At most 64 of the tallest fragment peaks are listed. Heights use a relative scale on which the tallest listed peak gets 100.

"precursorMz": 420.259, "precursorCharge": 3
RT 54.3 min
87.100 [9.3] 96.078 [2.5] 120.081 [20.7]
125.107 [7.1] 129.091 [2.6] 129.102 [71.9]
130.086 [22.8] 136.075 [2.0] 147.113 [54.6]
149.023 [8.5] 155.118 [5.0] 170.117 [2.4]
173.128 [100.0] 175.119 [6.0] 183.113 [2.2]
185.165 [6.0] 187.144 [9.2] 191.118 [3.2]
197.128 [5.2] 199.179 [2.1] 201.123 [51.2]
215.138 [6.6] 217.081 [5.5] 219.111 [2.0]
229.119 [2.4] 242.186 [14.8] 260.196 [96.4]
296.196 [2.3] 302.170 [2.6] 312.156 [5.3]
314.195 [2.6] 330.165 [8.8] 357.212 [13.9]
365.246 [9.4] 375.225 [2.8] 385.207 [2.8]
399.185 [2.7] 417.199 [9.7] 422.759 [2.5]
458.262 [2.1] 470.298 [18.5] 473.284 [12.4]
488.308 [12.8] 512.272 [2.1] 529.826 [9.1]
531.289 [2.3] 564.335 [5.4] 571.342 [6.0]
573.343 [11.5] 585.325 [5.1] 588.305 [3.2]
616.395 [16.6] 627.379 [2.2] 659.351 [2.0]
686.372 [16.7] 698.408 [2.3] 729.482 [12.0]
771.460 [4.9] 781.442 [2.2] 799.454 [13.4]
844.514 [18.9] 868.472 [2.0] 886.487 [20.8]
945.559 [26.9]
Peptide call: LSLTDIKIDIK
Confidence in the match: confident
PTMs: none; Elemental formula: C57H103N13O18; Cleavages seen: 9 of 10; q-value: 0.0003; Precursor neutral mass: 1257.755 Da; Residues whose order the peaks leave open: I6-K7
Labelled peaks: 129.102 [y1-H2O+], 130.086 [y1-NH3+], 147.113 [y1+], 173.128 [a2+], 183.113 [b2-H2O+], 187.144 [int. LT-CO], 197.128 [int. LT-H2O], 201.123 [b2+], 215.138 [int. LT], 217.081 [int. TD], 229.119 [int. DI], 242.186 [y2-H2O+], 260.196 [y2+], 296.196 [b3-H2O+], 302.170 [int. SLT], 312.156 [int. LTD-H2O], 330.165 [int. LTD], 357.212 [y3-H2O+], 365.246 [y6++], 375.225 [y3+], 417.199 [int. SLTD], 422.759 [y7++], 458.262 [int. TDIK], 470.298 [y4-H2O+], 473.284 [y8++], 488.308 [y4+], 512.272 [b5-H2O+], 529.826 [y9++], 564.335 [y10-H2O++], 573.343 [y10++], 729.482 [y6+], 771.460 [b7+], 844.514 [y7+], 945.559 [y8+]

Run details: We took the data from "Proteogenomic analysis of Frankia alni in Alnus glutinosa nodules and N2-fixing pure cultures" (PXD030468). Experimental condition: organism: Frankia alni; strain: ACN14a. Proteins were subjected to digestion with trypsin. For these measurements the instrument was Q Exactive HF.